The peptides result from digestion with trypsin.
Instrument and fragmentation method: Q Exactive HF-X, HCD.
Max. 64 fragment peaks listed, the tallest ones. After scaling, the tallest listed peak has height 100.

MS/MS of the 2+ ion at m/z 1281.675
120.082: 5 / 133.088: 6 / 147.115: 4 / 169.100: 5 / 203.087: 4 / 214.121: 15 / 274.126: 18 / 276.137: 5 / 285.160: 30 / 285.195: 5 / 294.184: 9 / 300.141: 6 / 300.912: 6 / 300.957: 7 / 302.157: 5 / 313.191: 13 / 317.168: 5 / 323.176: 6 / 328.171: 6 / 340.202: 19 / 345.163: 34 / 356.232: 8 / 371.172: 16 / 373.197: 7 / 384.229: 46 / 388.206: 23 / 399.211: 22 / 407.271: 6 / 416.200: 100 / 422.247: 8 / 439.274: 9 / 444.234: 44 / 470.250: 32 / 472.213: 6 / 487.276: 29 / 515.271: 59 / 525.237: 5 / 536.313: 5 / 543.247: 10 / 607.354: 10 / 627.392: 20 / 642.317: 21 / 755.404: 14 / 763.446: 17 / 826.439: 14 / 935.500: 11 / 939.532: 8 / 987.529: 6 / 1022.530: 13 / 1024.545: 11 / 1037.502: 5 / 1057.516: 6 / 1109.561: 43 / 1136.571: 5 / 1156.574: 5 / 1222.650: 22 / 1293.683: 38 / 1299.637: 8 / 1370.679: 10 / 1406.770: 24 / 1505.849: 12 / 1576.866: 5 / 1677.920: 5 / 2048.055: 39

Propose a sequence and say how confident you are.
MAAAAVPASDTAVIAISSGDGVAELFK (very strong, 99%)

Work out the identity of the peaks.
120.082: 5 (immonium F) / 133.088: 6 (?) / 147.115: 4 (y1) / 169.100: 5 (int PA) / 203.087: 4 (b2) / 214.121: 15 (int AAA) / 274.126: 18 (b3) / 276.137: 5 (?) / 285.160: 30 (int AAAA) / 285.195: 5 (?) / 294.184: 9 (y2) / 300.141: 6 (?) / 300.912: 6 (?) / 300.957: 7 (?) / 302.157: 5 (?) / 313.191: 13 (int AAAV) / 317.168: 5 (a4) / 323.176: 6 (?) / 328.171: 6 (?) / 340.202: 19 (?) / 345.163: 34 (b4) / 356.232: 8 (?) / 371.172: 16 (?) / 373.197: 7 (?) / 384.229: 46 (?) / 388.206: 23 (a5) / 399.211: 22 (?) / 407.271: 6 (y3) / 416.200: 100 (b5) / 422.247: 8 (?) / 439.274: 9 (?) / 444.234: 44 (?) / 470.250: 32 (?) / 472.213: 6 (?) / 487.276: 29 (a6) / 515.271: 59 (b6) / 525.237: 5 (?) / 536.313: 5 (y4) / 543.247: 10 (int PASDTA) / 607.354: 10 (y5) / 627.392: 20 (?) / 642.317: 21 (?) / 755.404: 14 (?) / 763.446: 17 (y7) / 826.439: 14 (?) / 935.500: 11 (y9) / 939.532: 8 (?) / 987.529: 6 (?) / 1022.530: 13 (y10) / 1024.545: 11 (y21++) / 1037.502: 5 (?) / 1057.516: 6 (b12) / 1109.561: 43 (y11) / 1136.571: 5 (?) / 1156.574: 5 (b13) / 1222.650: 22 (y12) / 1293.683: 38 (y13) / 1299.637: 8 (?) / 1370.679: 10 (?) / 1406.770: 24 (y14) / 1505.849: 12 (y15) / 1576.866: 5 (y16) / 1677.920: 5 (y17) / 2048.055: 39 (y21)